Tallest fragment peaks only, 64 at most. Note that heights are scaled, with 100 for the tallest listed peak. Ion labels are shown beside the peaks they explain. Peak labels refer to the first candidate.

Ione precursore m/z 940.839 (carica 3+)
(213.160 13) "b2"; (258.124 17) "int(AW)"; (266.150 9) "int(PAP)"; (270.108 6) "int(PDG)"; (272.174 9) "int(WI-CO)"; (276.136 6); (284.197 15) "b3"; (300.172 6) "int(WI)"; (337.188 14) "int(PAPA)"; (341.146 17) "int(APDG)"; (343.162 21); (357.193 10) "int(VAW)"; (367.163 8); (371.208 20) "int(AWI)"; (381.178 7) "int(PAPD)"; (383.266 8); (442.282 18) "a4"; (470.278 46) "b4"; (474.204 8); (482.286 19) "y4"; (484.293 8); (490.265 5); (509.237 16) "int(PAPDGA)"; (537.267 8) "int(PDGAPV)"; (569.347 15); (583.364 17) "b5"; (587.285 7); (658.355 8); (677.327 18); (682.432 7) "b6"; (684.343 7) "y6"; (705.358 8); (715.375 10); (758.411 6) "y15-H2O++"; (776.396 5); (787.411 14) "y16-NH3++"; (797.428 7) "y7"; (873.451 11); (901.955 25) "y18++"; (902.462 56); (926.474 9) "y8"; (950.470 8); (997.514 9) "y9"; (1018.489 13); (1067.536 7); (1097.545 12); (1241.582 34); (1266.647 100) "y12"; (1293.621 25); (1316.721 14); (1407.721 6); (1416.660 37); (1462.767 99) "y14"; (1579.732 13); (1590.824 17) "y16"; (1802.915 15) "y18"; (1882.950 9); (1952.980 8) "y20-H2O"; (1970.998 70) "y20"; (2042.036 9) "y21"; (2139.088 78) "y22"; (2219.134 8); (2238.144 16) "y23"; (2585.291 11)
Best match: IVAWIVPAPAPDGAPVPTAAELSDHVAR (almost certain, 99%)
Mods: none | Matched intensity: 66% | Backbone bonds with an ion: 16 of 27 | Protein match: Long-chain-fatty-acid--CoA ligase (lcfB7, A0ABY3ZCG6) | Location: 425-452 | Measured neutral mass: 2819.495 Da

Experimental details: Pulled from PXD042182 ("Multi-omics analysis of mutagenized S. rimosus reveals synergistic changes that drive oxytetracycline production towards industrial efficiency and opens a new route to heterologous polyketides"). The sample is from Streptomyces rimosus subsp. rimosus. Experimental condition: material: cells. Proteins were digested with trypsin. Run on Q Exactive HF. The peak lists were processed by MaxQuant, which moves fragments of known charge to their 1+ m/z.